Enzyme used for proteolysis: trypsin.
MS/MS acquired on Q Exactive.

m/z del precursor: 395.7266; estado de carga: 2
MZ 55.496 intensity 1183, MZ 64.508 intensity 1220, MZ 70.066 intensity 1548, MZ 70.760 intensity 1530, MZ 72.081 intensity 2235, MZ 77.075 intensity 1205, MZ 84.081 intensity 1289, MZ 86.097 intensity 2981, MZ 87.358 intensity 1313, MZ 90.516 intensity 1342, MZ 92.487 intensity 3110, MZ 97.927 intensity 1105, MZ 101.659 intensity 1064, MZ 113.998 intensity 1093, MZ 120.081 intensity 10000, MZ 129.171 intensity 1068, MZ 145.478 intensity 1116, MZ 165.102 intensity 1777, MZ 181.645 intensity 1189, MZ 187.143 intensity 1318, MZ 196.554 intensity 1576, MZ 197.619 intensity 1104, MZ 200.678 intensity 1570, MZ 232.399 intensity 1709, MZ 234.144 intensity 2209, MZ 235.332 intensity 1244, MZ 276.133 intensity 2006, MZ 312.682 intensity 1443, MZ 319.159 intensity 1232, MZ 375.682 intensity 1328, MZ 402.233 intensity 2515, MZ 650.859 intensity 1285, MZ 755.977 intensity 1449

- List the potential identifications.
  FQLPASK (90%)

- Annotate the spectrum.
  - 70.066: P immonium
- 84.081: K-NH3 immonium
- 86.097: L/I immonium
- 120.081: F immonium
- 234.144: y2+
- 276.133: b2+
- 402.233: y4+

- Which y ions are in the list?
  y2 and y4.